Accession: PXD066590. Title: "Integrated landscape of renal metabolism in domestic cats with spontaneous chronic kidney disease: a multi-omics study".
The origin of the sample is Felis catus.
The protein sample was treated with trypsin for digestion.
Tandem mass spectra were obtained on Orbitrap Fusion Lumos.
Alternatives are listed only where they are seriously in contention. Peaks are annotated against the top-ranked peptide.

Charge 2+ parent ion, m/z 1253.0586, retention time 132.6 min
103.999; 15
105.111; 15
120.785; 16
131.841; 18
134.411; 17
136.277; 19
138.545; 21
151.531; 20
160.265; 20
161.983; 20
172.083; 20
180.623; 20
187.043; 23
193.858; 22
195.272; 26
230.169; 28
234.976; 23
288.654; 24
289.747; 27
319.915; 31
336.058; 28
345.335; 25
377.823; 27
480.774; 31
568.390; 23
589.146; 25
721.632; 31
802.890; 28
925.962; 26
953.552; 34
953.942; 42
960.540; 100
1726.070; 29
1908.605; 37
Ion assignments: 960.540 = b4 | 802.890 = b12(2+) | 953.942 = b16(2+) | 230.169 = tag ion
Candidate peptides:
  (+229.16)-EEK(+229.16)DPGMGGMGGMGGGMGGGMF, probability 0.60
Precursor neutral mass: 2504.103 Da